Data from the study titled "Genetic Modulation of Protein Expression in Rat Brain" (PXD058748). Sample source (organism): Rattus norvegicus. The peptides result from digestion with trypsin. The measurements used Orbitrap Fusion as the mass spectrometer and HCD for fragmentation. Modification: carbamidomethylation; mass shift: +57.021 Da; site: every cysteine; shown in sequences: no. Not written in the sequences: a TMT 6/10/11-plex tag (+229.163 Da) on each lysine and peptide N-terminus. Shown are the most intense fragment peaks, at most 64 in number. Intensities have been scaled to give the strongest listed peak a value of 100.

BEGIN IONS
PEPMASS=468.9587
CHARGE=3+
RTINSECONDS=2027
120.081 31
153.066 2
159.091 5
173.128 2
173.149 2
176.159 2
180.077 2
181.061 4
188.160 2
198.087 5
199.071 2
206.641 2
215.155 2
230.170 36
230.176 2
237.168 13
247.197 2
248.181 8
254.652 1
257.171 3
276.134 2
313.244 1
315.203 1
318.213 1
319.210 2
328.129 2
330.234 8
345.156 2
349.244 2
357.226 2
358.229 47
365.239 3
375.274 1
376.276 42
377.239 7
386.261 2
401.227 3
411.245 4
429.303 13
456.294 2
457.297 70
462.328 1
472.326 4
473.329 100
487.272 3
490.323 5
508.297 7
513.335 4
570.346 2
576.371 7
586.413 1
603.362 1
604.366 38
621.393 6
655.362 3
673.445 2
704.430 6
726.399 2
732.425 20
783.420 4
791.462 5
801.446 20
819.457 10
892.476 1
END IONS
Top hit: QVFQSLPK
Est. probability: 99%
Modifications: only the fixed ones
Calculated monoisotopic mass: 1403.8542 Da
Mass error: +0.0 ppm
Backbone bonds with an ion: 7 of 7
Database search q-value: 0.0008
Order taken from the database: none
Peaks accounted for: 120.081 (immonium F), 230.170 (tag ion), 237.168 (y2++), 276.134 (int FQ), 330.234 (a1), 358.229 (b1), 376.276 (y1), 429.303 (a2), 457.297 (b2), 473.329 (y2), 576.371 (a3), 586.413 (y3), 604.366 (b3), 673.445 (y4), 704.430 (a4), 732.425 (b4), 791.462 (a5), 801.446 (b5-H2O), 819.457 (b5)